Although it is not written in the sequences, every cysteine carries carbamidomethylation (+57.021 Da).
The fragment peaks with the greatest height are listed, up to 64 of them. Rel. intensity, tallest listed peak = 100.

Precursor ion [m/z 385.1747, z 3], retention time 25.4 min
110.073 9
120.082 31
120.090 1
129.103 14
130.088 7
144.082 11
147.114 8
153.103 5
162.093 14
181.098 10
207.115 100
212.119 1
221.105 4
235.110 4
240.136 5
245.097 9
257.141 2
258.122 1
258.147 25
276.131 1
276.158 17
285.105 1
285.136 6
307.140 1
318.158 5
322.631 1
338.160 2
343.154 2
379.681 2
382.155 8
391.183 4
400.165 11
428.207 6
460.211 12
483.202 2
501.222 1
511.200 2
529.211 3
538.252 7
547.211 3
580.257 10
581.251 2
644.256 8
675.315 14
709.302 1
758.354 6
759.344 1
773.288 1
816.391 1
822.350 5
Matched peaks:
  147.11 y1
  276.16 y2
  391.18 y3
  538.25 y4
  675.32 y5
  338.16 y5++
  822.35 y6
  460.21 y7++
  307.14 y7+++
  235.11 b2
  129.10 y1-H2O
  130.09 y1-NH3
  258.15 y2-H2O
  758.35 y6-CH4SO
  428.21 y7-CH4SO++
  207.12 a2
  245.10 int(PM[+15.9949])
  257.14 int(HF-CO)
  285.11 int(M[+15.9949]H)
  285.14 int(HF)
  382.16 int(PM[+15.9949]H)
  400.17 int(HFD)
  529.21 int(HFDE)
  644.26 int(PM[+15.9949]HFD)
  110.07 Imm-H
  120.08 Imm-F
Peptide call: SFPM[+15.9949]HFDEK [99%]
Chemical formula: C52H72N12O16S
Precursor mass error: +9.8 ppm
Share of listed intensity explained: 78%
Backbone bonds with an ion: 7 of 8
From protein: ERO1-like protein beta (ERO1B, Q86YB8)
Residues: 352-360
Taxon: Homo sapiens
Measured neutral mass: 1152.502 Da
Stretches of unproven order: S1-F2

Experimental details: The sample was prepared from Homo sapiens. Proteins were cut into peptides with trypsin. For these spectra the fragmentation method was HCD.